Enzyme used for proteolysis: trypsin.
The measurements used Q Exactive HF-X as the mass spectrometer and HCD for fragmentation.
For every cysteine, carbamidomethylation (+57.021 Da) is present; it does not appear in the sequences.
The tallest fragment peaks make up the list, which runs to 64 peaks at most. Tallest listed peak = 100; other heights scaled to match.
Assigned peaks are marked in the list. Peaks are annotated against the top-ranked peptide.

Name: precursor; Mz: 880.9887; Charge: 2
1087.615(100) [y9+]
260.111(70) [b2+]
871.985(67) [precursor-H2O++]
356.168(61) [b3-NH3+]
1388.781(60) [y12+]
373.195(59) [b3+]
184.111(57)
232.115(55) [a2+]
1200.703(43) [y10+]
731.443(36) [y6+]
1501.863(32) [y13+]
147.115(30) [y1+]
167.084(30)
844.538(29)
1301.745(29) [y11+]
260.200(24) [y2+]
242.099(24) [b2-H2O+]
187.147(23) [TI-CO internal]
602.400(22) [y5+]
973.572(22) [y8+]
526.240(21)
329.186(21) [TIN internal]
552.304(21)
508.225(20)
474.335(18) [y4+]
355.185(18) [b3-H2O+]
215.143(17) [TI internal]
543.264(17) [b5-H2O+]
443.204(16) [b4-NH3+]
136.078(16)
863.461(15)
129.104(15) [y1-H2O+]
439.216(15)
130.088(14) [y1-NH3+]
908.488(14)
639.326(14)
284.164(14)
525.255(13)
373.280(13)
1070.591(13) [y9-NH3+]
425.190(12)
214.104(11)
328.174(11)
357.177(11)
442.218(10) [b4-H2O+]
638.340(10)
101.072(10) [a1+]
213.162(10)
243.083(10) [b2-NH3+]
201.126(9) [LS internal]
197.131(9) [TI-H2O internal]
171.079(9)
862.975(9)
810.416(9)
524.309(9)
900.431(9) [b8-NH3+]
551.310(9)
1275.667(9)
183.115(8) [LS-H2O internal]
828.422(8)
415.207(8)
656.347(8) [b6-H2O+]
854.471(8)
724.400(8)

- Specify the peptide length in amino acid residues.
  It contains 15 residues.

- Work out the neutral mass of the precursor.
  1759.963 Da, where the mass equals 2 times (m/z − 1.00728).

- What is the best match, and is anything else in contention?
  QMLSTINEIEQTLIK
Estimated confidence: confident